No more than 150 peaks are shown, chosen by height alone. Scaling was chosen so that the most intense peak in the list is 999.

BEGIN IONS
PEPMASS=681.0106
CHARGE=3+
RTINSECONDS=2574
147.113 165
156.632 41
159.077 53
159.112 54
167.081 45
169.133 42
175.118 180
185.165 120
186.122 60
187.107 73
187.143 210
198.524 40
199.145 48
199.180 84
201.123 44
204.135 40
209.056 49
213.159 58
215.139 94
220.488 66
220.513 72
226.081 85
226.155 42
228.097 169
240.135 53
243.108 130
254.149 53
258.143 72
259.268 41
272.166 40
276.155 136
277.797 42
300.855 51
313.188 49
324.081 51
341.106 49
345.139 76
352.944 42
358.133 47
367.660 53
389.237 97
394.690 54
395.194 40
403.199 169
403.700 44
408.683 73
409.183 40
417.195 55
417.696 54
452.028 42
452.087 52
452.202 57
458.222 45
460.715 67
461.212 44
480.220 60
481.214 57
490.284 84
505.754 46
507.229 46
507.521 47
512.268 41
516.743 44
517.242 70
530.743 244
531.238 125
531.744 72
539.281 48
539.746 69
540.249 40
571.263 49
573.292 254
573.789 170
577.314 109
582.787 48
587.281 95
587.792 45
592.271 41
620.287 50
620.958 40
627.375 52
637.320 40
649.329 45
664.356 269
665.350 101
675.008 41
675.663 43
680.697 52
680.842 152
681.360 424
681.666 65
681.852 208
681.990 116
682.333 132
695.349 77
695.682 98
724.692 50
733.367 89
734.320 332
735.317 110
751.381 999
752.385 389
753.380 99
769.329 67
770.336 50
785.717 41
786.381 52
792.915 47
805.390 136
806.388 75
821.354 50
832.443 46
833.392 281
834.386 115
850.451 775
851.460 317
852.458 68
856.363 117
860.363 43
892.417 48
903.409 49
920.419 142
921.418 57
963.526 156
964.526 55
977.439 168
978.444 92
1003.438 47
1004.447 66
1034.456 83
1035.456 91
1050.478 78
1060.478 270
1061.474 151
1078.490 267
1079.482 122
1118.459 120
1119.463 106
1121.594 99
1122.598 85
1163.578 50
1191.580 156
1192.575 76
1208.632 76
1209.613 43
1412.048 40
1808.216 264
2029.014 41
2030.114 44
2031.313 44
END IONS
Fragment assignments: y1 = 147.113, int GT = 159.077, int VS-CO = 159.112, int LV-CO = 185.165, int VS = 187.107, int TL-CO = 187.143, int LV = 213.159, int TL = 215.139, y2-H2O = 258.143, y2 = 276.155, b6++ = 367.660, y3 = 389.237, b7-NH3++ = 408.683, b7-NH3++ M+1 = 409.183, b7++ = 417.195, b7++ M+1 = 417.696, b8-NH3++ = 452.202, b8++ = 460.715, b8++ M+1 = 461.212, b9-H2O++ = 480.220, y4 = 490.284, b10-H2O++ = 530.743, b4-H2O = 531.238, b10++ = 539.746, b10++ M+1 = 540.249, y5 = 577.314, b11-H2O++ = 587.281, b5 = 620.287, b12-NH3++ = 637.320, y6 = 664.356, precursor-H2O+++ = 675.008, y7-H2O = 733.367, b6 = 734.320, b6 M+1 = 735.317, y7 = 751.381, y7 M+1 = 752.385, a7 = 805.390, a7 M+1 = 806.388, y8-H2O = 832.443, b7 = 833.392, y8 = 850.451, y8 M+1 = 851.460, y8 M+2 = 852.458, b8-NH3 = 903.409, b8 = 920.419, b8 M+1 = 921.418, y9 = 963.526, y9 M+1 = 964.526, b9 = 977.439, b9 M+1 = 978.444, b10-H2O = 1060.478, b10-H2O M+1 = 1061.474, b10 = 1078.490, y11 = 1121.594, y11 M+1 = 1122.598, a11 = 1163.578, b11 = 1191.580, b11 M+1 = 1192.575, y12 = 1208.632
Leading candidate: YNRDANVSGTLVSSSTLEK, probability 99%
Calculated monoisotopic mass: 2040.0124 Da
Bonds covered: 14 of 18
Precursor neutral mass: 2040.010 Da
Order not shown by the fragments: Y1-A5

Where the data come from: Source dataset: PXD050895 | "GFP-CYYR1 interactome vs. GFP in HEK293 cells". Sample origin: Homo sapiens. The study asks which proteins interact with the previously uncharacterised protein CYYR1. HEK293 cells were transfected with GFP-CYYR1 or GFP alone, and lysates were purified on GFP-Trap resin and compared by label-free quantitative proteomics, with five biological replicates per condition. Conditions of this sample: strain: HEK293; material: cell lysate; extract: GFP-Trap affinity pull-down. The proteins underwent trypsin digestion. These are HCD spectra acquired on Q Exactive HF-X.